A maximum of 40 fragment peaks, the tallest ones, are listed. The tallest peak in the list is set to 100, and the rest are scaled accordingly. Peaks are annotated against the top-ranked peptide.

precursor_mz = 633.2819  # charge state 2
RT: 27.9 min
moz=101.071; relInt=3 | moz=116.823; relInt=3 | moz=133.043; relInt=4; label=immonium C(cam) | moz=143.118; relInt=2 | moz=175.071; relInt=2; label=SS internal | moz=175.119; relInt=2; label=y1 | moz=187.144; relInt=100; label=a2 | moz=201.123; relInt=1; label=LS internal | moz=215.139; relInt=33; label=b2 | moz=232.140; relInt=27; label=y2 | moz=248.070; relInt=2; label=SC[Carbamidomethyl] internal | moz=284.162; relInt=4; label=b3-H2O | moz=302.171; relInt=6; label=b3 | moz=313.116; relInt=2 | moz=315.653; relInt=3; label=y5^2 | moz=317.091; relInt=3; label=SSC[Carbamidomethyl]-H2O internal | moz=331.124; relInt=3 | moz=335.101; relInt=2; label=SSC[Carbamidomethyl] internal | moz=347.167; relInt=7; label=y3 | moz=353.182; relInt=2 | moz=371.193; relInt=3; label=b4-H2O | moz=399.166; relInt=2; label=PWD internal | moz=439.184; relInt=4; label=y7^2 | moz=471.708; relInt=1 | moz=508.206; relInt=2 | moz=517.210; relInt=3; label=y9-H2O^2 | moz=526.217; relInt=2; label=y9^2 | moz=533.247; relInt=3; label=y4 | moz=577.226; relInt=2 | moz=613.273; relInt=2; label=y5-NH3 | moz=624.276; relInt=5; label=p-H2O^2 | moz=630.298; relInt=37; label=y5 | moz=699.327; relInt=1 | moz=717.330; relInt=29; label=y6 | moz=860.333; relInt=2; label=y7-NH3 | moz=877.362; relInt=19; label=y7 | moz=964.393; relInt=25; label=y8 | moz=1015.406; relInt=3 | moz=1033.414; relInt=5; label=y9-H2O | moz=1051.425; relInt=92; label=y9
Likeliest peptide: TLSSC[Carbamidomethyl]SPWDGR
Reliability: 0.99
Chemical formula: C52H80N16O19S
Theoretical neutral mass: 1264.5506 Da
Error: -1.1 ppm
Explained intensity: 95%
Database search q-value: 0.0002
Measured neutral mass: 1264.549 Da
Order taken from the database: T1-L2

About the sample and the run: The sample: run type: standard; material: synthetic tryptic peptide pool. Instrument used: Orbitrap Fusion ETD. Fragmentation used: HCD. The peptides are synthetic standards.